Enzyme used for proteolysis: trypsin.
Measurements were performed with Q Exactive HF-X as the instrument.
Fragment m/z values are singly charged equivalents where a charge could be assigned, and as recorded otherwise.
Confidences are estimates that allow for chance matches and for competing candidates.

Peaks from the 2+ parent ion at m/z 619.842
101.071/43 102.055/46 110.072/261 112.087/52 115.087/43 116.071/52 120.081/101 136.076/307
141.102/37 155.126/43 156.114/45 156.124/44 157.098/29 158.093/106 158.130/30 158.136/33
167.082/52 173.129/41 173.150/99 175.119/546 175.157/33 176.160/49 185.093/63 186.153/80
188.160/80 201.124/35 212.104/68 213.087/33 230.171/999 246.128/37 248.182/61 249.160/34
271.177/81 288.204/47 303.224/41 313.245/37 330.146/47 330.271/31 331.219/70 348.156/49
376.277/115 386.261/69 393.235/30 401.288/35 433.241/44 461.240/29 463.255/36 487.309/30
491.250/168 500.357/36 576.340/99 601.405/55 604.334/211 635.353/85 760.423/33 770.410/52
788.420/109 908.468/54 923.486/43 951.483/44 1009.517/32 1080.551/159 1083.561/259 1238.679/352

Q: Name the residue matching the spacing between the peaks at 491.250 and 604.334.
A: A gap of 113.084 fits leucine or isoleucine (L/I), residue mass 113.084.

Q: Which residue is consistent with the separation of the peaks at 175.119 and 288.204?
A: Gap of 113.085 observed, consistent with residue mass 113.084 for leucine or isoleucine (L/I).

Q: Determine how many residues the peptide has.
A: It has 8 residues.

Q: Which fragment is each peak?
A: 112.087 immonium R-NH3; 136.076 immonium Y; 158.093 y1-NH3+; 175.119 y1+; 230.171 intact tag; 271.177 y2-NH3+; 288.204 y2+; 303.224 a1+; 330.146 int(PSY-H2O); 331.219 b1+; 348.156 int(PSY); 461.240 int(LPSY); 463.255 a2+; 491.250 b2+; 576.340 a3+; 604.334 b3+; 635.353 y5+; 760.423 a5+; 770.410 b5-H2O+; 788.420 b5+; 908.468 y7+; 923.486 a6+; 951.483 b6+; 1238.679 precursor+

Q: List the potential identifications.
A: [+229.1629]-TC[+57.0215]LPSYLR 0.99

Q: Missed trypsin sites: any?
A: None present.

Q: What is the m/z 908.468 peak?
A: The peak at m/z 908.468 is the ion y7+, which here means the last 7 residues (CLPSYLR), charge 1+.